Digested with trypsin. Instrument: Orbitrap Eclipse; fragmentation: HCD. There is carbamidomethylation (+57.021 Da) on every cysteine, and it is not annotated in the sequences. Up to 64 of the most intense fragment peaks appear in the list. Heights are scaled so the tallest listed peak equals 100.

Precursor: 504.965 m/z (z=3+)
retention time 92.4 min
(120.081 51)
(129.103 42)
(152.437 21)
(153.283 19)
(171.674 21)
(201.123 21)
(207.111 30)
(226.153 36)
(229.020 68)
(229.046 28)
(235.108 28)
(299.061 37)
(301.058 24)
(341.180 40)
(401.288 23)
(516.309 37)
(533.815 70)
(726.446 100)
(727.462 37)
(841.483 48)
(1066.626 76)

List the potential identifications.
ISFVPKDPIDLLR
Probability: 0.99

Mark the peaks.
120.08 is immonium F, 201.12 is b2, 207.11 is internal SF-CO, 226.15 is internal PK, 235.11 is internal SF, 341.18 is internal PKD, 401.29 is y3, 516.31 is y4, 533.82 is y9^2, 726.45 is y6, 841.48 is y7, 1066.63 is y9

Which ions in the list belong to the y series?
y3, y4, y6, y7 and y9.

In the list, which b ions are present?
b2.